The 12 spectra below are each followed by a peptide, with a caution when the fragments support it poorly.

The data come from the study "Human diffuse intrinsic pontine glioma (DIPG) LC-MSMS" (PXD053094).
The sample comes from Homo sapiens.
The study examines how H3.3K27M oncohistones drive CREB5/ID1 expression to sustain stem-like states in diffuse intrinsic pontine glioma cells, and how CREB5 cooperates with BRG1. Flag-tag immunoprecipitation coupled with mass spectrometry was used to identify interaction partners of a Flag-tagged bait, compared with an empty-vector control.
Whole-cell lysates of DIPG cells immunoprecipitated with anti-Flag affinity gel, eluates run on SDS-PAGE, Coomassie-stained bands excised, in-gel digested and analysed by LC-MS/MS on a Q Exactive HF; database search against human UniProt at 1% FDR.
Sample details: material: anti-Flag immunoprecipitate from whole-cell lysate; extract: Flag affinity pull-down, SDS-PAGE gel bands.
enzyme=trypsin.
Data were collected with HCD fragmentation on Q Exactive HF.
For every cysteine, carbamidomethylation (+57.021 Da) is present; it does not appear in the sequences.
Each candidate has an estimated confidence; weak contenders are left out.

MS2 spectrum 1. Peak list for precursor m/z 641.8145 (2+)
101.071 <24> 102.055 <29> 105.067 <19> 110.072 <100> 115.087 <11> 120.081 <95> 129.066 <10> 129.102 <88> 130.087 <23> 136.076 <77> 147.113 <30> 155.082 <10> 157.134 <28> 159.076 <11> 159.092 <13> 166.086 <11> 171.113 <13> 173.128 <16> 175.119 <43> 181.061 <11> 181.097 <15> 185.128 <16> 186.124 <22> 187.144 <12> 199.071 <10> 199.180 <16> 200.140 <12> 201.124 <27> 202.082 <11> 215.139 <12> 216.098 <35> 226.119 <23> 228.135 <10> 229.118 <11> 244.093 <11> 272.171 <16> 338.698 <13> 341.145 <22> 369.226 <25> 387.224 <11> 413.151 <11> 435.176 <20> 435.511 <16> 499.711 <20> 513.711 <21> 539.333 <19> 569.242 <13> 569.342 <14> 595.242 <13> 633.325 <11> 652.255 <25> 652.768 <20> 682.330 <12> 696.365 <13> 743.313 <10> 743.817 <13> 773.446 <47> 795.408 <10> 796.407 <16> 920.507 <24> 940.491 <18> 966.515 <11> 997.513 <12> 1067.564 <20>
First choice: not identified

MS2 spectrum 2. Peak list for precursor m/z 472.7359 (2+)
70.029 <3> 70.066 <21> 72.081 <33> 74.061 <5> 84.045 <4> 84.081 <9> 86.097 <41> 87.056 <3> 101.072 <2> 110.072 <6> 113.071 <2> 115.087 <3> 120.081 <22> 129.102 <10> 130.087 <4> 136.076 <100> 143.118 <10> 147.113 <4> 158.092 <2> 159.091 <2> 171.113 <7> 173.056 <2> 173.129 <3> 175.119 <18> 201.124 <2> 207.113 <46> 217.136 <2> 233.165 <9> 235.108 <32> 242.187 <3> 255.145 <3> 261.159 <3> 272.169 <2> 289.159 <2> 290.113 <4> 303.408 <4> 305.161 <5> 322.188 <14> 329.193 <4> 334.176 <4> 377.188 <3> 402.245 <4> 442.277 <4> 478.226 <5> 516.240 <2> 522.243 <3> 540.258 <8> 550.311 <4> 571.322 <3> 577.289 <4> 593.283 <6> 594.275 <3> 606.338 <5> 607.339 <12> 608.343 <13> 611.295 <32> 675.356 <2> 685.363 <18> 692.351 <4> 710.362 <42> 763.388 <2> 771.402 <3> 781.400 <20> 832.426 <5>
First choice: not identified

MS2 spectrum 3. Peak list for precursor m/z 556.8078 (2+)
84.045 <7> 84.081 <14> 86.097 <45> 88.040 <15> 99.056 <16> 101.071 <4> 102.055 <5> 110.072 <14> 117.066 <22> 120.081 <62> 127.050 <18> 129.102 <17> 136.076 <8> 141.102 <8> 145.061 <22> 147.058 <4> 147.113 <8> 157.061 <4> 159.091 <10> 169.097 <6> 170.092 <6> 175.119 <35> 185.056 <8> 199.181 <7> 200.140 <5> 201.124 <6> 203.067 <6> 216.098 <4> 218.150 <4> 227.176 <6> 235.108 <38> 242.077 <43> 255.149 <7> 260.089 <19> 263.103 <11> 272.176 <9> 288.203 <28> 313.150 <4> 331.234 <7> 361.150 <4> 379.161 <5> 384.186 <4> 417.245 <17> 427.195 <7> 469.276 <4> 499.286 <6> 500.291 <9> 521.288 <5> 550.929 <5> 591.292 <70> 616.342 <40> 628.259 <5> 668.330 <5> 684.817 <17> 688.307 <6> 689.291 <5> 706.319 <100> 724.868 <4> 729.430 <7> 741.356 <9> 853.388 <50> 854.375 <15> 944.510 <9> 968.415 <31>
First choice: APSQLPLSGSR, 60%
Peak labels: 86.097 L/I immonium | 616.342 y6 | 175.119 y1 | 944.510 y9 | 141.102 a2 | 84.045 Q-NH3 immonium | 729.430 y7 | 169.097 b2 | 521.288 y10^2 | 384.186 b4 | 101.071 Q immonium

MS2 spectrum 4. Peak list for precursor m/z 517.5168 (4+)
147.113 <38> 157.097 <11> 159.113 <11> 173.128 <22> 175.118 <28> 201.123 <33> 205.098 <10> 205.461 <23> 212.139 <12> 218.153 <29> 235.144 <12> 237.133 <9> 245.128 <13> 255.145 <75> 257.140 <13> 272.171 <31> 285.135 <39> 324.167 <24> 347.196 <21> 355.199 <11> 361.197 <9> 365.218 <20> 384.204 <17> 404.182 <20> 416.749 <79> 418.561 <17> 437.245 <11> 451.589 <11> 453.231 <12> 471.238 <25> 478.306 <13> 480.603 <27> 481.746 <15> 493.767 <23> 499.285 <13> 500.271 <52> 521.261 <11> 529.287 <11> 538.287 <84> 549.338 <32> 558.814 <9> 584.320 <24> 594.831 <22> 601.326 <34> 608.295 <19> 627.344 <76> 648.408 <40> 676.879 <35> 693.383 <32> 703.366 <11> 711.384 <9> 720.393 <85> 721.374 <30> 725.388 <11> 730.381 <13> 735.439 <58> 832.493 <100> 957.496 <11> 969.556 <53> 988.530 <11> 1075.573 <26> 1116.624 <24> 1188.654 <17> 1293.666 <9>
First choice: no peptide assigned

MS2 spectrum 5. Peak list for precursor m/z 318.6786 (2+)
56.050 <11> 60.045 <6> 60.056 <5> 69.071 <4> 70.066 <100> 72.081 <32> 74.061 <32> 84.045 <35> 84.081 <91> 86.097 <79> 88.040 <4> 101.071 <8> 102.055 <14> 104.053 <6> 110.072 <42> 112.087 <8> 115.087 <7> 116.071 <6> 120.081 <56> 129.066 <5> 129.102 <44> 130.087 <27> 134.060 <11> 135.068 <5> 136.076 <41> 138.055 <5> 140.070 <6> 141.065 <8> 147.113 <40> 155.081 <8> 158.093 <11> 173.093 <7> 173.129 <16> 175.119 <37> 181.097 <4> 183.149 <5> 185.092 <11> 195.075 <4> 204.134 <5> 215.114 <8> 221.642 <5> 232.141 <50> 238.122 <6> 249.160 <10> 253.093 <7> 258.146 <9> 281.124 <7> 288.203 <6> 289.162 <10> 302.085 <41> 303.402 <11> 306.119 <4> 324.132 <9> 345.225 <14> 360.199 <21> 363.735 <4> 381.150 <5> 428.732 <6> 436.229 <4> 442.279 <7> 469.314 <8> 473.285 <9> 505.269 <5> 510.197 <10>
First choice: no reliable match

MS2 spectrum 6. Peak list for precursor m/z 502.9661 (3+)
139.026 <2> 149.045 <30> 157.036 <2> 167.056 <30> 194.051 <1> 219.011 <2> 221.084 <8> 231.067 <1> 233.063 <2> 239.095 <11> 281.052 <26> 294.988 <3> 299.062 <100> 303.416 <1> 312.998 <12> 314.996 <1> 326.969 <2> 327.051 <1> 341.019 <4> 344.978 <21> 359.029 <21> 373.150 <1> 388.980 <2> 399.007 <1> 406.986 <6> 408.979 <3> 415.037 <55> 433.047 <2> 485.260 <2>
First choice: no reliable match

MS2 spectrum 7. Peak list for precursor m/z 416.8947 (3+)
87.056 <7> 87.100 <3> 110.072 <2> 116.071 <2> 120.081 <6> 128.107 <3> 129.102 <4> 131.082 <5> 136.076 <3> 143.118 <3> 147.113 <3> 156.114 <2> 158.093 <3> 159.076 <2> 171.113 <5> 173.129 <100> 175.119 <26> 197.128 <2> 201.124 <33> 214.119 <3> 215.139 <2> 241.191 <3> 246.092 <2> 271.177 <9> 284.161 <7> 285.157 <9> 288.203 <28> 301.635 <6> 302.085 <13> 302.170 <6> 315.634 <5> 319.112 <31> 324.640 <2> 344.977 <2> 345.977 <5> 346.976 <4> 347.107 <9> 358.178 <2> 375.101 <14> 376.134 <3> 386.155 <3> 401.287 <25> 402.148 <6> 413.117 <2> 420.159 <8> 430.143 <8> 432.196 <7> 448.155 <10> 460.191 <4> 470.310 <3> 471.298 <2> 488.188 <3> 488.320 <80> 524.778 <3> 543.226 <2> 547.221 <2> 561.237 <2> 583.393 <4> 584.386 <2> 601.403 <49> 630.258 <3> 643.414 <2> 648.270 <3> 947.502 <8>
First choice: no reliable match

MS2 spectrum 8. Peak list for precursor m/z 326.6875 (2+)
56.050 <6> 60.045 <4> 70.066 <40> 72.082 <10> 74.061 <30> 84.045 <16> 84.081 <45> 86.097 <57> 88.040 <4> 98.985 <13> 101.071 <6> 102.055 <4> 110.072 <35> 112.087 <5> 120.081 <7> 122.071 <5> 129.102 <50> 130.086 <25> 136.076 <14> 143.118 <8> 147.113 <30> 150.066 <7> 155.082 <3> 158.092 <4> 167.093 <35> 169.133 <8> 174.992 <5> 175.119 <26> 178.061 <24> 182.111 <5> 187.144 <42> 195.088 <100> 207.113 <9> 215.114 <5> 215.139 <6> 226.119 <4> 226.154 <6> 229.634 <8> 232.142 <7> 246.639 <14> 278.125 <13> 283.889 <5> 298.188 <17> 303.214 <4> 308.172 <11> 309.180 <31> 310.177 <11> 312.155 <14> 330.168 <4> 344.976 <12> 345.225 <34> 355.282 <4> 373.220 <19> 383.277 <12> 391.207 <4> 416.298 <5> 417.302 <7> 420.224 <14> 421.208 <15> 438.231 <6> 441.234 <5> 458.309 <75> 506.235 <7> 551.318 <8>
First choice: not identified

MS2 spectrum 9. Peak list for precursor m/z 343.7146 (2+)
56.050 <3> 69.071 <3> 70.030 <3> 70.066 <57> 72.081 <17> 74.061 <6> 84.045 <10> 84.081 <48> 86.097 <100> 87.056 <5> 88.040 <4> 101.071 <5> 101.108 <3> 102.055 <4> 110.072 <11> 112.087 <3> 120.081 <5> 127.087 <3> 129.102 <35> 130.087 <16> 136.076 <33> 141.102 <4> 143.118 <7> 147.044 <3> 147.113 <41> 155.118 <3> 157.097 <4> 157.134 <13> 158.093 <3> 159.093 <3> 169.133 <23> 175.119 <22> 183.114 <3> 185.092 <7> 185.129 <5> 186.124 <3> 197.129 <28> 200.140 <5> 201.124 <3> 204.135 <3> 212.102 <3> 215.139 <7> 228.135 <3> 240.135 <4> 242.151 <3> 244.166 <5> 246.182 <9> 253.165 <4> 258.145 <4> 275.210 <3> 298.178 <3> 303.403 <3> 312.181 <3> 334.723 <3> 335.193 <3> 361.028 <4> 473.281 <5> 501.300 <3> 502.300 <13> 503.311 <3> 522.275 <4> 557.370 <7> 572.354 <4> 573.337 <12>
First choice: LAGGLQK, 30%
Peak labels: 86.097 L/I immonium | 84.081 K-NH3 immonium | 147.113 y1 | 129.102 y1-H2O | 130.087 y1-NH3 | 502.300 y5 | 157.134 a2 | 573.337 y6 | 84.045 Q-NH3 immonium | 101.071 Q immonium | 185.129 b2 | 258.145 y2-NH3 | 101.108 K immonium | 242.151 b3 | 228.135 int GGL

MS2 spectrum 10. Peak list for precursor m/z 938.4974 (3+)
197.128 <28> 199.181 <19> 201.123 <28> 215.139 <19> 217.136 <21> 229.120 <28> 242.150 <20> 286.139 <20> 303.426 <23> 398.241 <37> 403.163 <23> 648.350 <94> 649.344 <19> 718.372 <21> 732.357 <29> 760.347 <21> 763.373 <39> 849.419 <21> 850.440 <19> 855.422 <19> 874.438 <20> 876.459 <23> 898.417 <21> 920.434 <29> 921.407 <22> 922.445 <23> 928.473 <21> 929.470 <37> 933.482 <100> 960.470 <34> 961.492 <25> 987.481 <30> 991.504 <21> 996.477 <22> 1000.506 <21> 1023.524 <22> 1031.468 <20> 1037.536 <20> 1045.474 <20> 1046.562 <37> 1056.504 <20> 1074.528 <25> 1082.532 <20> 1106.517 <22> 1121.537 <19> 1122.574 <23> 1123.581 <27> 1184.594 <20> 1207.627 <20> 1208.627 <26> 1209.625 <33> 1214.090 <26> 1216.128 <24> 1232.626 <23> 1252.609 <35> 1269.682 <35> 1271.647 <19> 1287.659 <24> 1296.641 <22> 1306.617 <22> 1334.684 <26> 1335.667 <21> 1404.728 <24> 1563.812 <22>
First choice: ICEPIDGIDAVLIATWLGLDPTQFR, 90%
Mass error: +8.3 ppm
Order taken from the database: I1-E3, P4-I8, D9-L12, A14-T15, P21-R25
Peak labels: 933.482 y8 | 648.350 y5 | 763.373 y6 | 1046.562 y9 | 1404.728 y12 | 403.163 b3 | 876.459 y7 | 1232.626 y10 | 1296.641 b12 | 1563.812 b15-H2O | 898.417 b8 | 286.139 int IDG

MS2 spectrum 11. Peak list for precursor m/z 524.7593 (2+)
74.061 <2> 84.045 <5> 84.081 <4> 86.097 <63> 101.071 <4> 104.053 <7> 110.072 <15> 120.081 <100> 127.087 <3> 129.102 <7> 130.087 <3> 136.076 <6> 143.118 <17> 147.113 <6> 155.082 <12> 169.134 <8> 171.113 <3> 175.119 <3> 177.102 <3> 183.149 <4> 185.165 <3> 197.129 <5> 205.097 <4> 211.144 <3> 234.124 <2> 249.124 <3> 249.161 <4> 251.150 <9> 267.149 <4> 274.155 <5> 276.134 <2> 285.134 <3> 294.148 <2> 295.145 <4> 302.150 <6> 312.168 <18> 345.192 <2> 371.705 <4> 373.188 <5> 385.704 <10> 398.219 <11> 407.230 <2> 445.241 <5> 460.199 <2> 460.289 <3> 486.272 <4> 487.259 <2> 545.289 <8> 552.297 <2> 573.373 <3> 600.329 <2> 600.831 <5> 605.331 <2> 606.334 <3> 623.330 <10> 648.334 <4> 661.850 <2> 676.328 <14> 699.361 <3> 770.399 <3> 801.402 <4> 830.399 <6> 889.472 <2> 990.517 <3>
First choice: not identified

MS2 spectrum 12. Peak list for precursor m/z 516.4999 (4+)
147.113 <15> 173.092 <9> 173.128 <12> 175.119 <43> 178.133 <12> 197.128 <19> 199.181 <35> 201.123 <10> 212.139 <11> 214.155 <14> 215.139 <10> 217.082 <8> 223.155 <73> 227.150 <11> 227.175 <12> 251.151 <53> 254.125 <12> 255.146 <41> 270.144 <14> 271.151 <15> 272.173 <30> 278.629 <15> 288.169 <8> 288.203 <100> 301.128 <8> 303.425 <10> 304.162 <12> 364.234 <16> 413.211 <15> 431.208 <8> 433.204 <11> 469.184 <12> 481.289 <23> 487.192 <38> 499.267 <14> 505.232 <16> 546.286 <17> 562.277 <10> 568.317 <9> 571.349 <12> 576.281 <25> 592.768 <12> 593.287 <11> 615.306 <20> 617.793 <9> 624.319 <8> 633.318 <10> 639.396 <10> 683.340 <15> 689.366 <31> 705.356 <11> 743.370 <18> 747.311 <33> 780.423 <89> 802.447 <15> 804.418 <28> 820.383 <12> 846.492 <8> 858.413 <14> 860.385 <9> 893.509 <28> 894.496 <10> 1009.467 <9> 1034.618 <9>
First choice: unknown